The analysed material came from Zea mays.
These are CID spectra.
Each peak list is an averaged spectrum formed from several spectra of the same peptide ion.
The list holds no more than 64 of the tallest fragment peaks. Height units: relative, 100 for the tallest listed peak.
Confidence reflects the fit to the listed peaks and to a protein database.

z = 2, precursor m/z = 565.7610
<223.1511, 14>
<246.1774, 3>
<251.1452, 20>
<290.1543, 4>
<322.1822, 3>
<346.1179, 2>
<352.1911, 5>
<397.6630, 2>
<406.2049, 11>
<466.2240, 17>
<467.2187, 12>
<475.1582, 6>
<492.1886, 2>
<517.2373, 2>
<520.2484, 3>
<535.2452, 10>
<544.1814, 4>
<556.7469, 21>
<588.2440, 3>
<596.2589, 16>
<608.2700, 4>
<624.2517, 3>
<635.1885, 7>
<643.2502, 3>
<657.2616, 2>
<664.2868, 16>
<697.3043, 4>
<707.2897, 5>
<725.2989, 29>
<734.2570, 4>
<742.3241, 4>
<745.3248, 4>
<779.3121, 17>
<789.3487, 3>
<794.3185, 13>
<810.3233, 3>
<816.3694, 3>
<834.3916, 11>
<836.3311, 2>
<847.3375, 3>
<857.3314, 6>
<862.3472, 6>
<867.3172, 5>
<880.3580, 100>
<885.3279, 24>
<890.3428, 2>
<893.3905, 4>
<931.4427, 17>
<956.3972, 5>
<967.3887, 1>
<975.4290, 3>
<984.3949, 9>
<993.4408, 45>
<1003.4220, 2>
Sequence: HLTDEEC(+57.02)VK (secure)
Chemical formula: C46H75N13O18S
Theoretical neutral mass: 1129.5074 Da
Backbone bonds with an ion: 8 of 8
Order not fixed by the main ion series: none
Assignments:
| m/z | ion |
|---|---|
| 880.36 | y7 |
| 993.44 | y8 |
| 725.30 | b6 |
| 885.33 | b7 |
| 556.75 | prec-H2O^2 |
| 251.15 | b2 |
| 779.31 | y6 |
| 596.26 | b5 |
| 664.29 | y5 |
| 223.15 | a2 |
| 467.22 | b4 |
| 406.20 | y3 |
| 535.25 | y4 |
| 984.39 | b8 |
| 857.33 | a7 |
| 862.35 | y7-H2O |
| 475.16 | internal TDEE |
| 707.29 | b6-H2O |
| 867.32 | b7-H2O |
| 352.19 | b3 |
| 956.40 | a8 |
| 697.30 | a6 |
| 975.43 | y8-H2O |
| 246.18 | y2 |
| 517.24 | y4-H2O |
| 346.12 | internal TDE |